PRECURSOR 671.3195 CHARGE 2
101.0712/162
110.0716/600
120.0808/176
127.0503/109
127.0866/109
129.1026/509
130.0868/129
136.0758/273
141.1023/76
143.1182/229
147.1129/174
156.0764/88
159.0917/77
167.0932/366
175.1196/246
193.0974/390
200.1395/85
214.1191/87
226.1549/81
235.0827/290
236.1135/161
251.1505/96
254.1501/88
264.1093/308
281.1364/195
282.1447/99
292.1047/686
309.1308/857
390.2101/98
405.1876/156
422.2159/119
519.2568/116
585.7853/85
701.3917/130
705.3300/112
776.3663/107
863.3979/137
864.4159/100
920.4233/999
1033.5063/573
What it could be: {"(cam)-NHLGSAWEQSR": "fair", "NH(cam)LGSAWEQSR": "speculative"}
Observed mass: 1340.624 Da
Matched peaks for the first candidate:
101.07,Imm-Q
110.07,Imm-H
159.09,Imm-W
175.12,y1
251.15,internal HL
281.14,a2
292.10,b2-NH3
309.13,b2
390.21,y3
405.19,b3-NH3
422.22,b3
519.26,y4
585.79,y10++
705.33,y5
776.37,y6
863.40,y7
920.42,y8
1033.51,y9

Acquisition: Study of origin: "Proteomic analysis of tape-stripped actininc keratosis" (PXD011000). Species sampled: Homo sapiens. Recorded for this sample: material: skin stratum corneum (tape strip); clinical group: actinic keratosis lesion. The peptides result from digestion with trypsin. Spectra were recorded on Q Exactive using HCD fragmentation.